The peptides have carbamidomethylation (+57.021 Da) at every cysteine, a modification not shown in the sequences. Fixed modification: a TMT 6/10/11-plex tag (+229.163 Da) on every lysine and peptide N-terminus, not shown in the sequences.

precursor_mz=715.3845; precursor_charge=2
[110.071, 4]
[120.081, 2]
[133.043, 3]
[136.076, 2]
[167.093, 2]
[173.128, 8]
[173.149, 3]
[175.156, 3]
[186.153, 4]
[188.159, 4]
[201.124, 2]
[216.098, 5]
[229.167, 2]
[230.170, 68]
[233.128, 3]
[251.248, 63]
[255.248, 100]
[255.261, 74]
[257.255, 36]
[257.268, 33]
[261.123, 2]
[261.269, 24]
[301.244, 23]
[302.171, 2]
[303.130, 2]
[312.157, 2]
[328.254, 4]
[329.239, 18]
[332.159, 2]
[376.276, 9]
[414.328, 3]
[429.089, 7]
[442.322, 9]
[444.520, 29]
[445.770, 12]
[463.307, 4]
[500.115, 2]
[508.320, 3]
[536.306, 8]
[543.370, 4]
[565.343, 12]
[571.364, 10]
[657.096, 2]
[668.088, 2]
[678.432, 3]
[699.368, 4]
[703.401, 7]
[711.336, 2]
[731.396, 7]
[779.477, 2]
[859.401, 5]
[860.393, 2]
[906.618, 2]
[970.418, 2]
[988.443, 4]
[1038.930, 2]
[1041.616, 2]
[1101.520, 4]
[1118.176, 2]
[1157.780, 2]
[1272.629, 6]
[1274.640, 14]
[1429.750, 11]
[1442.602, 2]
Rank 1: VLECYCK (99%)
PTMs: only the fixed ones
Chemical formula: C57[13C]8H106N12[15N]2O17S2
Precursor error: +2.3 ppm
Intensity explained: 28%
Protein: non-specific serine/threonine protein kinase (A0A3Q2CGH2)
Species: Cyprinodon variegatus
Explained peaks: y1+ = 376.276, y2+ = 536.306, y3+ = 699.368, y4+ = 859.401, y5+ = 988.443, y6+ = 1101.520, b1+ = 329.239, b2+ = 442.322, b3+ = 571.364, b4+ = 731.396, a1+ = 301.244, a2+ = 414.328, a3+ = 543.370, a4+ = 703.401, parent+ = 1429.750, immonium C(cam) = 133.043, immonium Y = 136.076, whole tag = 230.170

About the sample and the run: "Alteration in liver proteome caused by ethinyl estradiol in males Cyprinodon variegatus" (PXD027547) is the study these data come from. This sample is of Cyprinodon variegatus origin. Experimental condition: run type: fraction series; material: liver; sex: male; TMT mix: 5 ethinyl estradiol 100 ng/L pools and 5 solvent control (DMSO) pools; time: 7 days exposure. The sample was digested using trypsin. Tandem mass spectra were obtained on LTQ Orbitrap Elite.